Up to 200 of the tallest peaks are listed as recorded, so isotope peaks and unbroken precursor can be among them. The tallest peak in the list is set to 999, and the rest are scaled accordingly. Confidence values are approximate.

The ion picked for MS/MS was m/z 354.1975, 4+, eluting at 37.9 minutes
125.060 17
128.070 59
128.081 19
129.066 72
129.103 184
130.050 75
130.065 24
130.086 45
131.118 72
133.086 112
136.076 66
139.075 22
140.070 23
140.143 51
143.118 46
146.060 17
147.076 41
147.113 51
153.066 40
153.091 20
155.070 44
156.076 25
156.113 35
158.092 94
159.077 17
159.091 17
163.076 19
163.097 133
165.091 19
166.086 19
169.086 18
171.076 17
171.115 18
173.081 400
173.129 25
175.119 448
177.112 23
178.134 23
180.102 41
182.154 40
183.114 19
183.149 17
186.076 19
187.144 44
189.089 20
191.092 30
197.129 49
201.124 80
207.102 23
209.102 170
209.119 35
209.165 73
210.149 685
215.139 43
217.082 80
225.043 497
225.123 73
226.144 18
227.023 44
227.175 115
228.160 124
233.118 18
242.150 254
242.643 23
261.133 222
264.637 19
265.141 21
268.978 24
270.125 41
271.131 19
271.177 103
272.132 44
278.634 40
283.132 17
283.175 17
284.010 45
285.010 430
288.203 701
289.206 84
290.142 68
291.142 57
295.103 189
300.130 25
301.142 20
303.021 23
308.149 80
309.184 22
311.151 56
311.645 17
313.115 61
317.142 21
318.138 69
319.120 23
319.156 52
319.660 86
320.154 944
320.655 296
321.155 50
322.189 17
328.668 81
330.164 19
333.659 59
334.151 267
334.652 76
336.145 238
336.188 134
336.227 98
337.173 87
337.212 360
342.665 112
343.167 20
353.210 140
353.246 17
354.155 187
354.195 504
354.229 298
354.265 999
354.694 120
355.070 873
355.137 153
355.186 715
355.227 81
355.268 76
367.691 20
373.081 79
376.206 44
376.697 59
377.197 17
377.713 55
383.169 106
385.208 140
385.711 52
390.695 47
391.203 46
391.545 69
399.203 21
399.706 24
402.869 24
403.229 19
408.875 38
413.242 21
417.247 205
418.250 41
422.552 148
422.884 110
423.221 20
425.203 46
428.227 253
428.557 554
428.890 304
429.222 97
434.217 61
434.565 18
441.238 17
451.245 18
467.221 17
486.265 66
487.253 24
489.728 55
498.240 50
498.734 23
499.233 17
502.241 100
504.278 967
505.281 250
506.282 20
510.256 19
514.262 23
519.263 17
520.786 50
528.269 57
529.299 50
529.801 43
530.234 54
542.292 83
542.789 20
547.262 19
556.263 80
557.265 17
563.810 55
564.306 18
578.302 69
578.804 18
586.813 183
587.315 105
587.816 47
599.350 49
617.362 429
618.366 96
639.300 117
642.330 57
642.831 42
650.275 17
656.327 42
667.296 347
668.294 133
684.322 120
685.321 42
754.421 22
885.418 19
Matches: {"IQDRFHLSEIR": "almost certain"}
Calculated monoisotopic mass: 1412.7524 Da
Mass error: +6.0 ppm
Share of listed intensity explained: 25%
Cleavages seen: 9 of 10
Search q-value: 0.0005
From protein: Gamma-crystallin C (CRYGC, P07315)
Location: 112-122
Organism: Homo sapiens
Precursor neutral mass: 1412.761 Da
Residues whose order the peaks leave open: I1-Q2
Peak assignments: y1 = 175.119 | y2 = 288.203 | y3 = 417.247 | y4 = 504.278 | y5 = 617.362 | y5(2+) = 309.184 | y6 = 754.421 | y6(2+) = 377.713 | y7(2+) = 451.245 | y8(2+) = 529.299 | y9(2+) = 586.813 | y9(3+) = 391.545 | b2 = 242.150 | b6(2+) = 399.203 | y1-17 = 158.092 | y2-17 = 271.177 | y4-18 = 486.265 | y4-17 = 487.253 | y5-18 = 599.350 | y8-17(2+) = 520.786 | y9-17(2+) = 578.302 | b2-17 = 225.123 | b5-18 = 642.330 | b6-17(2+) = 390.695 | p(4+) = 354.195 | int(LSE) = 330.164 | int(RFH) = 441.238 | int(QDRF) = 547.262 | int(DRFH) = 556.263 | y2 M+1 = 289.206 | y3 M+1 = 418.250 | y4 M+1 = 505.281 | y4 M+2 = 506.282 | y8(2+) M+1 = 529.801 | int(DRFH) M+1 = 557.265 | y9-17(2+) M+1 = 578.804 | y9(2+) M+1 = 587.315 | y9(2+) M+2 = 587.816 | y5 M+1 = 618.366

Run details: The material is from Homo sapiens. Conditions of this sample: material: lens fiber cells; extract: urea-insoluble fraction; lens region: inner nucleus. The proteins were cleaved with trypsin. Mass spectrometer: Q Exactive. Fragmentation method: HCD.